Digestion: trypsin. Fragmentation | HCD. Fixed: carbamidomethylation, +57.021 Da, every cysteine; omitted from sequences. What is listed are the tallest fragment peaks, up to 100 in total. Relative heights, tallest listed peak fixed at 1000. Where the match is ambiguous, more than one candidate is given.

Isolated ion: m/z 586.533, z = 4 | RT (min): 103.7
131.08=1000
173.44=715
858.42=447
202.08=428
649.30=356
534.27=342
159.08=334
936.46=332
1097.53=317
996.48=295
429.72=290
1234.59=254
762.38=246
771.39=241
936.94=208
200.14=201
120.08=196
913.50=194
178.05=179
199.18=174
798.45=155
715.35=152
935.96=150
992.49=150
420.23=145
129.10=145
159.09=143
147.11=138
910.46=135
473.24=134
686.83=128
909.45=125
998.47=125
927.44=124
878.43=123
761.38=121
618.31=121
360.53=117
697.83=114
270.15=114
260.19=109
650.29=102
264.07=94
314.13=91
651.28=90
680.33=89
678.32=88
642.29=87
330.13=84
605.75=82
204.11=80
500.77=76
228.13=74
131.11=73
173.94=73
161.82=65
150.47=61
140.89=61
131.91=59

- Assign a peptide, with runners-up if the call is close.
  #1 SASNIDDVLGHHTSFLDNCLK	0.99

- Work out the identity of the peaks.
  [(147.11, "y1+"), (260.19, "y2+"), (420.23, "y3+"), (534.27, "y4+"), (649.30, "y5+"), (762.38, "y6+"), (909.45, "y7+"), (996.48, "y8+"), (1097.53, "y9+"), (1234.59, "y10+"), (771.39, "y13++"), (878.43, "y15++"), (935.96, "y16++"), (992.49, "y17++"), (159.08, "b2+"), (473.24, "b5+"), (129.10, "y1-H2O+"), (927.44, "y16-NH3++"), (131.08, "a2+"), (200.14, "int NI-CO"), (202.08, "int SN"), (228.13, "int NI"), (330.13, "int DDV"), (120.08, "imm F"), (910.46, "y7+ 13C"), (936.46, "y16++ 13C")]

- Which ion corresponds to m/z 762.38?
  m/z 762.38 = y6+; the last 6 residues (LDNCLK), charge 1+.